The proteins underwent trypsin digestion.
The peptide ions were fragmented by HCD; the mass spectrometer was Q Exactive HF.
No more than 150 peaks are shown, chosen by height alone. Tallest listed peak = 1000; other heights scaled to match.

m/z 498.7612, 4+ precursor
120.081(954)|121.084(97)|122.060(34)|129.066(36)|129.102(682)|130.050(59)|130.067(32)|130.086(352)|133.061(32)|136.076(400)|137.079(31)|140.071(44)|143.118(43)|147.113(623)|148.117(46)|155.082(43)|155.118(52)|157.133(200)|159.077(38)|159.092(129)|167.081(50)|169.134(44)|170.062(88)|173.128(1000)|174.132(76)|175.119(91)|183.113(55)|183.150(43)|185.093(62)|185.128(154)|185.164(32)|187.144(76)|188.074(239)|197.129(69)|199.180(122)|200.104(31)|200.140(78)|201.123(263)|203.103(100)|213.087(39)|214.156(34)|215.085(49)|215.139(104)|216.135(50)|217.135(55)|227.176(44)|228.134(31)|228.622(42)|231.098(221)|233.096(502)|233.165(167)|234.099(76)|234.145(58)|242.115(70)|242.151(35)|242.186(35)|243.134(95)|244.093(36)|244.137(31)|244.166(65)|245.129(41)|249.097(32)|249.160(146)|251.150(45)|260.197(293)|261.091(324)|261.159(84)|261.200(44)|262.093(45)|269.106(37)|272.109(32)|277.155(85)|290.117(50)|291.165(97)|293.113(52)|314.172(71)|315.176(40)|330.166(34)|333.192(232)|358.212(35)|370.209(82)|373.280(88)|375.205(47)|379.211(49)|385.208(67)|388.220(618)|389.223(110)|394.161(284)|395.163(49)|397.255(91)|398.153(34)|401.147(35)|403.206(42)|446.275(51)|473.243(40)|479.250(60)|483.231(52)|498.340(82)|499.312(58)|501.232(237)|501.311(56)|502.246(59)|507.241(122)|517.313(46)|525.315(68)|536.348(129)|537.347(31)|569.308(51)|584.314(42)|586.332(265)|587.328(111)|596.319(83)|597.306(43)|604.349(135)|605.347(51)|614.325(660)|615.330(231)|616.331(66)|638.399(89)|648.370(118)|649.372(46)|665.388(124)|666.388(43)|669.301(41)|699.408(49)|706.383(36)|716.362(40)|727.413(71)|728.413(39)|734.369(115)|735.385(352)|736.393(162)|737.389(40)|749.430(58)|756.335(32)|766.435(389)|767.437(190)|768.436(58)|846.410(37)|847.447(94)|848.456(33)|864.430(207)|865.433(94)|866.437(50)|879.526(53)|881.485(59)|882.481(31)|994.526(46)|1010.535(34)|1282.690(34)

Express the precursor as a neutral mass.
A neutral mass of 1991.016 Da follows from (m/z − 1.00728) × 4.

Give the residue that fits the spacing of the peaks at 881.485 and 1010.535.
With a residue mass of 129.043, glutamate (E) matches the gap of 129.050.

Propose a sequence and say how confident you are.
  ISIEMHGTLEDQLQHLK (confident, 99%)

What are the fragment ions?
y1-H2O	129.102
y1-NH3	130.086
y1	147.113
y1 isotope	148.117
a2	173.128
a2 isotope	174.132
b2-H2O	183.113
b2	201.123
y2-H2O	242.186
y2	260.197
y2 isotope	261.200
int SIE	330.166
int QLQ	370.209
y9(3+)	375.205
int LQH	379.211
y3	397.255
y4	525.315
y5	638.399
b12-NH3(2+)	669.301
b13(2+)	734.369
y6-NH3	749.430
y7	881.485
y7 isotope	882.481
y8	1010.535

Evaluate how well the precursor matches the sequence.
Calc. m/z 498.7609, error +0.5 ppm.

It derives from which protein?
Alpha-actinin-4 (ACTN4, Q90734), residues 668 to 684.

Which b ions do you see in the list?
b2 and b13.